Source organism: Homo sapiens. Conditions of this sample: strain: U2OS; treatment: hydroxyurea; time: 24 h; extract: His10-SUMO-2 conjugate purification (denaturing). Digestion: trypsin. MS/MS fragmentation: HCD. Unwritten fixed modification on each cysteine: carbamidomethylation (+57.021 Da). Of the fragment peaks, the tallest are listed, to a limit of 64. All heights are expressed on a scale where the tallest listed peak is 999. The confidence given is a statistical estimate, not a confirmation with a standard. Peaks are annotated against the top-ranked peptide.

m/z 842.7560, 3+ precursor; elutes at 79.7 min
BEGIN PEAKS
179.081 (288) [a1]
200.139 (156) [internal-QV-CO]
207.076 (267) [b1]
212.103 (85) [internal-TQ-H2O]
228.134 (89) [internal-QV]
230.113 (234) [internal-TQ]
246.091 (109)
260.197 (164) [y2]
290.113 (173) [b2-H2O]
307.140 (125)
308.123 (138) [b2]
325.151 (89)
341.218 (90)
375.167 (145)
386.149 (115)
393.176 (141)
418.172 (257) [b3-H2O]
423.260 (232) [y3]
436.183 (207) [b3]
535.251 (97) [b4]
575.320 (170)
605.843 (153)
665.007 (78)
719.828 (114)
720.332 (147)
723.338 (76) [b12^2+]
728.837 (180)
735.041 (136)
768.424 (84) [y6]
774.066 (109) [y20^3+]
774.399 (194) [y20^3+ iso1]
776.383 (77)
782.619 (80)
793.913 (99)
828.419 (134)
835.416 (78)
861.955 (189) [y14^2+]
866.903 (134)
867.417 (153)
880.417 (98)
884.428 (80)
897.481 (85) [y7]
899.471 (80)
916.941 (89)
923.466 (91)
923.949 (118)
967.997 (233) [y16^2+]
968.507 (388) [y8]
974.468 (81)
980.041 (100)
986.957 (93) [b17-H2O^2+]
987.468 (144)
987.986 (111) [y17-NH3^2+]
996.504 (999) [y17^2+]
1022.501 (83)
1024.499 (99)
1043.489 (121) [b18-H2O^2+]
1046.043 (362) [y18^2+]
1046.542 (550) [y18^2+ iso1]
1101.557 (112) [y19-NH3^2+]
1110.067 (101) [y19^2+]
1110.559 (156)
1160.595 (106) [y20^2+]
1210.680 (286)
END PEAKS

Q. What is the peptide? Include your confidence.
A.
#1 [+43.0058]-YTQVGPDHNRSFIAEMTIYIK (confidence 0.99)